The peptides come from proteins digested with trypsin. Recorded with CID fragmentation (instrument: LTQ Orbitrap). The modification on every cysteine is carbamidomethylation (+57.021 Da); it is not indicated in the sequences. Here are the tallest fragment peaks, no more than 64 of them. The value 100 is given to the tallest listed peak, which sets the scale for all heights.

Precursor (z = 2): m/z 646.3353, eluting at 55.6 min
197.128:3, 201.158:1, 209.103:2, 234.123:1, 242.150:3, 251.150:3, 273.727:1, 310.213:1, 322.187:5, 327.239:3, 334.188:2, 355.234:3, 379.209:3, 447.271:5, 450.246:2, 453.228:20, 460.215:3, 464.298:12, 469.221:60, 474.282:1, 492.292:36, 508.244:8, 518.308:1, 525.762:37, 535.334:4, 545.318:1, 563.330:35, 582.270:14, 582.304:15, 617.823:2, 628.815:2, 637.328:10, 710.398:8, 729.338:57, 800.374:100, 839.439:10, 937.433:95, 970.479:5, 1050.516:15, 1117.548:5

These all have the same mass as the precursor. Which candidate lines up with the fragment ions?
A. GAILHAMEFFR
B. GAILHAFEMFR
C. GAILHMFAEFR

(B)

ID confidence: 0.99
Assigned peaks: 209.103 -> HA internal | 242.150 -> b3 | 251.150 -> LH internal | 322.187 -> y2 | 327.239 -> a4 | 355.234 -> b4 | 453.228 -> y3 | 460.215 -> y7-H2O++ | 464.298 -> a5 | 469.221 -> y7++ | 474.282 -> b5-H2O | 492.292 -> b5 | 525.762 -> y8++ | 535.334 -> a6 | 545.318 -> b6-H2O | 563.330 -> b6 | 582.270 -> y4 | 582.304 -> y9++ | 617.823 -> y10++ | 637.328 -> precursor-H2O++ | 710.398 -> b7 | 729.338 -> y5 | 800.374 -> y6 | 839.439 -> b8 | 937.433 -> y7 | 970.479 -> b9 | 1050.516 -> y8 | 1117.548 -> b10